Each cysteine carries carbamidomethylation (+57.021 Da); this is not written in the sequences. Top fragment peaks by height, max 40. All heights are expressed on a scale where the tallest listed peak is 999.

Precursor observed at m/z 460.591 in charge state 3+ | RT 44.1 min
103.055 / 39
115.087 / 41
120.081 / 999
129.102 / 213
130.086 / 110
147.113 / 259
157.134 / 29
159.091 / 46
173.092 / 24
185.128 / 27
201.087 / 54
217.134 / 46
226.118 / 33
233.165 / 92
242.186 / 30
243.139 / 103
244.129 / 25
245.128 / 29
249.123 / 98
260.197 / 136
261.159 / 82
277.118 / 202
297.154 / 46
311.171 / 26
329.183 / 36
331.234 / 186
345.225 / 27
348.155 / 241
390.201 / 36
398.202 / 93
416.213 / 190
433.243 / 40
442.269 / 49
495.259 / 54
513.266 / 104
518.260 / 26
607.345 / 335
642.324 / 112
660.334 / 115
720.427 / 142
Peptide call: DKATPFLFEALK (prob. 99%)
Modifications: none
Chemical formula: C66H102N14O18
Organism: Salmo salar
Residues whose order the peaks leave open: D1-K2, A3-T4, F8-E9
Ion assignments:
mz,ion
120.081,immonium F
129.102,y1-H2O
130.086,y1-NH3
147.113,y1
157.134,int. AL-CO
173.092,int. AT
185.128,int. AL
201.087,int. EA
217.134,int. PF-CO
226.118,b2-H2O
233.165,int. FL-CO
242.186,y2-H2O
244.129,b2
245.128,int. PF
249.123,int. FE-CO
260.197,y2
261.159,int. FL
277.118,int. FE
297.154,b3-H2O
331.234,y3
348.155,int. FEA
390.201,int. LFE
398.202,b4-H2O
416.213,b4
442.269,y4-H2O
495.259,b5-H2O
513.266,b5
607.345,y5
642.324,b6-H2O
660.334,b6
720.427,y6

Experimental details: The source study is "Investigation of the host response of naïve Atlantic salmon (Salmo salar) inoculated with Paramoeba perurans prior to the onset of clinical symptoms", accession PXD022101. The origin of the sample is Salmo salar. Experimental condition: material: blood serum. Protease used: trypsin. MS instrument: Q Exactive | fragmentation: HCD.